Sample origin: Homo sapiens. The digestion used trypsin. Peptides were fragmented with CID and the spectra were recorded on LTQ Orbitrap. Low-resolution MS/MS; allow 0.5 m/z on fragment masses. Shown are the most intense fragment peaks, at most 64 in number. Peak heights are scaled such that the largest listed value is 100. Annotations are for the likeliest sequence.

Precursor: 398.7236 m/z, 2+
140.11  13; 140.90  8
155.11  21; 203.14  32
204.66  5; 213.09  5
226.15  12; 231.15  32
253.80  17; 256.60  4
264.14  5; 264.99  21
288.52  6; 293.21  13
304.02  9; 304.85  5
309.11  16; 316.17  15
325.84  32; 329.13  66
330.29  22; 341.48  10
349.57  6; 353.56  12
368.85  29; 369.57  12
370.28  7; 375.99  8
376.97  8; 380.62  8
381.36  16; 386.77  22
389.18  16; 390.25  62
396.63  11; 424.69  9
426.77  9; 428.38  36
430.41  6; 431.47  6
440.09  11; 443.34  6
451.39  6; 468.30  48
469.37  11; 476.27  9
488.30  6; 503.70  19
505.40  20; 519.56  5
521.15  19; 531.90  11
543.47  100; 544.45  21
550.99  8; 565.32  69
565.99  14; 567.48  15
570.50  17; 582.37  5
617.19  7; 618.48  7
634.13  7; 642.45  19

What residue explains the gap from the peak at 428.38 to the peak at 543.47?
A residue mass of 115.03, that of aspartate (D), matches the observed gap of 115.09.

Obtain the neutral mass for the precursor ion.
By the relation M = (m/z − 1.00728) × 2, M is 795.433 Da.

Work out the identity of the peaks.
y3 329.13 | y4 428.38 | y5 543.47 | y6 642.45 | y7^2 370.28 | b2 155.11 | b5 468.30 | b6 565.32 | a3 226.15 | b5 isotope 469.37 | y5 isotope 544.45

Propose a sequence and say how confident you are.
GPVDVPGR
Confidence: secure

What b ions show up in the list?
b2, b5 and b6.